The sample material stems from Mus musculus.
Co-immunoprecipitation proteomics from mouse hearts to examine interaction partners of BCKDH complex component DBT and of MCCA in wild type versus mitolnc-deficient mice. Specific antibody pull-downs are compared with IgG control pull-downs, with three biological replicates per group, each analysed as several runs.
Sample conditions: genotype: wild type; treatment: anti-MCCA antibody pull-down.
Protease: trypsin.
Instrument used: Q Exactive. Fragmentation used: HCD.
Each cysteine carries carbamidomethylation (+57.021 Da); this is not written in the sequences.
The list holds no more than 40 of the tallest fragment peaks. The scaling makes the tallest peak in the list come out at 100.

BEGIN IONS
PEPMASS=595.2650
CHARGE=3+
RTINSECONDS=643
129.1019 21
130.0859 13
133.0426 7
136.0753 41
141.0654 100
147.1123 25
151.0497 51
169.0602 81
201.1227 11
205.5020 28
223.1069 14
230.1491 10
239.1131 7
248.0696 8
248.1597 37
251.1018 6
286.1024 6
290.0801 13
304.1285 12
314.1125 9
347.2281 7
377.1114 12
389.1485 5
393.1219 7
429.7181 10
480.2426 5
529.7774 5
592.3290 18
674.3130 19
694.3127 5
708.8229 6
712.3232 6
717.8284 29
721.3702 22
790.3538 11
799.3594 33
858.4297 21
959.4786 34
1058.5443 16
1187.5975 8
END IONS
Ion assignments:
147.1123: y(1) +K
858.4297: y(7)
429.7181: y(7)²⁺
959.4786: y(8) +T
480.2426: y(8)²⁺
1058.5443: y(9) +V
529.7774: y(9)²⁺
248.0696: b(2) +SC
129.1019: y(1)-H2O
130.0859: y(1)-NH3
133.0426: immonium C(cam)
136.0753: immonium Y
Candidates: {"SCTFDDVTSVNTYFK": "90%"}
Modified residues: only the fixed ones
Formula: C78H114N18O28S
Precursor error: -2.2 ppm
Matched intensity: 27%
Cleavages seen: 5 of 14
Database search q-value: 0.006
Organism: Mus musculus
Observed mass: 1782.773 Da